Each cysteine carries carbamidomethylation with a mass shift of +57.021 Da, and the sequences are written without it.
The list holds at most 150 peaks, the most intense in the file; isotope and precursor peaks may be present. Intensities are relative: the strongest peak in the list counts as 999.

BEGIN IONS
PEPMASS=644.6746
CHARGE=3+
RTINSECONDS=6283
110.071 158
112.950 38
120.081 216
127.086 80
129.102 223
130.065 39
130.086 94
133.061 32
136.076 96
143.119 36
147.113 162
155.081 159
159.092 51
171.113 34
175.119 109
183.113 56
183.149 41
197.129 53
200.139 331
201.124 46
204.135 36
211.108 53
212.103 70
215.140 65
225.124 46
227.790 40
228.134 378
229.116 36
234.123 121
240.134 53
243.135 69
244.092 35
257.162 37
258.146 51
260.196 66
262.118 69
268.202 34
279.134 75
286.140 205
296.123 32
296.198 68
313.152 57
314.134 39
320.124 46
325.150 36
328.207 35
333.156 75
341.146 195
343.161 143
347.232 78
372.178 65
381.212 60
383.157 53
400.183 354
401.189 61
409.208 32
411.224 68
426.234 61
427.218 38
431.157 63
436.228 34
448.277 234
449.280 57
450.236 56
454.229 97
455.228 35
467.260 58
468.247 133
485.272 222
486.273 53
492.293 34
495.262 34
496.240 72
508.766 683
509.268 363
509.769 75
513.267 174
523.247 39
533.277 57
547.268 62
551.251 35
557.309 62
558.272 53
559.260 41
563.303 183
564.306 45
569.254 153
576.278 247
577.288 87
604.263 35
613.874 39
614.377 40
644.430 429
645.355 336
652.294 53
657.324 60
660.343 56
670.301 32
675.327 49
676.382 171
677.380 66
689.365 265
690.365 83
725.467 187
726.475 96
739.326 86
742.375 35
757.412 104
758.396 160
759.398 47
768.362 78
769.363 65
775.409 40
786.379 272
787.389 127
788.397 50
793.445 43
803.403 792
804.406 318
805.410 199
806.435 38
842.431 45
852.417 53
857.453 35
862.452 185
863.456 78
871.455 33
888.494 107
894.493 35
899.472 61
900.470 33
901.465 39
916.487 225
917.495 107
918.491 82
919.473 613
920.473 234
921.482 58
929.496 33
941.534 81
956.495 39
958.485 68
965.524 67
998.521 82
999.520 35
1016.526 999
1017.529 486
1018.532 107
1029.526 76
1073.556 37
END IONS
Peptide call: KQGFDLNIPGGEIDTSLK
Assignment confidence: secure, 99%
Not ruled out: none in contention
Monoisotopic mass: 1931.0000 Da | Precursor mass error: +1.0 ppm | Share of listed intensity explained: 63% | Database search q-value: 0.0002 | Protein: AHNAK nucleoprotein (Ahnak, E9Q616) | Protein positions: 4819-4836 | Taxon: Mus musculus | Precursor neutral mass: 1931.002 Da
Assigned peaks:
m/z 120.08: b2-H2O²⁺
m/z 127.09: PG-CO internal
m/z 129.10: y1-H2O
m/z 130.09: y1-NH3
m/z 147.11: y1
m/z 155.08: PG internal
m/z 183.11: SL-H2O internal
m/z 200.14: LN-CO internal
m/z 201.12: SL internal
m/z 212.10: PGG internal
m/z 215.14: EI-CO internal
m/z 225.12: EI-H2O internal
m/z 228.13: LN internal
m/z 229.12: DL internal
m/z 240.13: b2-NH3
m/z 243.14: EI internal
m/z 244.09: GGE internal
m/z 257.16: b2
m/z 260.20: y2
m/z 320.12: GFD internal
m/z 333.16: QGF internal
m/z 341.15: PGGE internal
m/z 343.16: DLN internal
m/z 347.23: y3
m/z 448.28: y4
m/z 449.28: y4 13C
m/z 450.24: b8-NH3²⁺
m/z 454.23: PGGEI internal
m/z 455.23: PGGEI internal 13C
m/z 508.77: y10²⁺
m/z 509.27: y10²⁺ 13C
m/z 509.77: y10²⁺ 13C2
m/z 558.27: b5-H2O
m/z 563.30: y5
m/z 564.31: y5 13C
m/z 569.25: PGGEID internal
m/z 576.28: b5
m/z 676.38: y6
m/z 677.38: y6 13C
m/z 689.37: b6
m/z 690.37: b6 13C
m/z 775.41: a7
m/z 786.38: b7-NH3
m/z 787.39: b7-NH3 13C
m/z 788.40: b7-NH3 13C2
m/z 803.40: b7
m/z 804.41: b7 13C
m/z 805.41: b7 13C2
m/z 862.45: y8
m/z 863.46: y8 13C
m/z 888.49: a8
m/z 899.47: b8-NH3
m/z 900.47: b8-NH3 13C
m/z 901.47: y9-H2O
m/z 916.49: b8
m/z 917.50: b8 13C
m/z 918.49: b8 13C2
m/z 919.47: y9
m/z 920.47: y9 13C
m/z 921.48: y9 13C2
m/z 998.52: y10-H2O
m/z 999.52: y10-H2O 13C
m/z 1016.53: y10
m/z 1017.53: y10 13C
m/z 1018.53: y10 13C2

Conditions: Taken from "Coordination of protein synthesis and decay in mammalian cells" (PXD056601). The sample was sourced from Mus musculus. Digestion enzyme: trypsin. Instrument: Orbitrap Exploris 480 (fragmentation by HCD).